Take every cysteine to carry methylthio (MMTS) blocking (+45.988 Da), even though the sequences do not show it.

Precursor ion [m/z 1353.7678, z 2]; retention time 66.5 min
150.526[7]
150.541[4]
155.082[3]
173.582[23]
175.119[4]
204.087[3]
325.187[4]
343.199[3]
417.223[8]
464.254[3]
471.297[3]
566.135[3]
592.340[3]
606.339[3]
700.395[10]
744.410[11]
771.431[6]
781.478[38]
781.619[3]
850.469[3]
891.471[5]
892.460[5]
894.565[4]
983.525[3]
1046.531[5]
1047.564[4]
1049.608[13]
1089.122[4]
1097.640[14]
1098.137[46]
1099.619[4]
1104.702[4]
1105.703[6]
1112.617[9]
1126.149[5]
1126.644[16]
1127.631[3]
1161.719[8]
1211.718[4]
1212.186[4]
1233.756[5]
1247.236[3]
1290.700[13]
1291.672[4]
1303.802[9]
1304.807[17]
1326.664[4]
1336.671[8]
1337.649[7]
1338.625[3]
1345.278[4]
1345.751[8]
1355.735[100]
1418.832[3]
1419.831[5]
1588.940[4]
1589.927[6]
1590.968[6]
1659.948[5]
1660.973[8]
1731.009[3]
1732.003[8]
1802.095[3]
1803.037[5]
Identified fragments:
y4	471.297
y7 +PGR	781.478
y8 +L	894.565
y10 +PL	1104.702
y11 +G	1161.719
y13 +AA	1303.802
y14 +D	1418.832
y16 +GL	1588.940
y17 +A	1659.948
y18 +A	1731.009
y23++	1097.640
y24++ +G	1126.149
b4	343.199
y23-NH3++	1089.122
b4-H2O	325.187
prec-NH3++	1345.278
internal PPPTA	464.254
y14 13C	1419.831
Suggested sequence: LTAGLGPPPTAAAGLDAAGPLLPGRPQVK (confidence 0.90)
PTMs: none
Formula: C122H204N34O35
Calculated monoisotopic mass: 2705.5228 Da
Mass error: -0.7 ppm
Matched intensity: 22%
Cleavages seen: 13 of 28
Species: Mus musculus
Order taken from the database: L1-G4, P7-A11, G14-L15, P20-L21, P23-R25, P26-K29

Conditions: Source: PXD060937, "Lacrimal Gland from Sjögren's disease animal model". Source organism: Mus musculus. Sample details: material: lacrimal gland; strain: BALB/c; health: healthy control; time: 38 weeks of age; extract: urea lysate, S-Trap tryptic digest. Protease: trypsin. MS/MS on Orbitrap Fusion ETD, fragmentation by HCD.